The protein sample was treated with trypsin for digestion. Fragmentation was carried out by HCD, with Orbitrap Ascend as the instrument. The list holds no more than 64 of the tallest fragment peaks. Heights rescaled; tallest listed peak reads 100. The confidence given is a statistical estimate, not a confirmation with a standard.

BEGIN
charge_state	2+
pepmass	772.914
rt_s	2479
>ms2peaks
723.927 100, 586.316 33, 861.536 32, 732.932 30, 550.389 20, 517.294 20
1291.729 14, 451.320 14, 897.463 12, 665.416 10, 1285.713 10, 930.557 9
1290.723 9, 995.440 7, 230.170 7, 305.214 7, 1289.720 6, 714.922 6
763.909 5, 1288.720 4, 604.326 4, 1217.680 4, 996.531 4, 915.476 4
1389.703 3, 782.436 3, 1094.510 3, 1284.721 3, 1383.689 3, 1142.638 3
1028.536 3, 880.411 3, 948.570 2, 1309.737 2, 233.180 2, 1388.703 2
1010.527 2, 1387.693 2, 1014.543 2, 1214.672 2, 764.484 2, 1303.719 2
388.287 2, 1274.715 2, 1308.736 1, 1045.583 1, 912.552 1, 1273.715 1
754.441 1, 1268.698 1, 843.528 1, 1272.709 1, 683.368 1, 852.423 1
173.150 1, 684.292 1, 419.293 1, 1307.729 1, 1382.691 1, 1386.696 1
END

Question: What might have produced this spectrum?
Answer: (tmtpro)-PDS(ph)PVDVK(tmtpro) (firm)

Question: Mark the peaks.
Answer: 305.214 cleaved tag, 451.320 y1+, 517.294 b2+, 550.389 y2+, 586.316 b3-H3PO4+, 665.416 y3+, 683.368 b4-H3PO4+, 684.292 b3+, 723.927 precursor-H3PO4++, 763.909 precursor-H2O++, 764.484 y4+, 782.436 b5-H3PO4+, 843.528 y5-H2O+, 852.423 a5+, 861.536 y5+, 880.411 b5+, 897.463 b6-H3PO4+, 930.557 y6-H3PO4+, 995.440 b6+, 996.531 b7-H3PO4+, 1010.527 y6-H2O+, 1028.536 y6+, 1045.583 y7-H3PO4+, 1094.510 b7+

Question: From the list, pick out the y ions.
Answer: y1, y2, y3, y4, y5 and y6.

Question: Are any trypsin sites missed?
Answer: Count: 0.

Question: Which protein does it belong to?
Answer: Protein CBFA2T1 (RUNX1T1, Q06455), residues 39 to 46.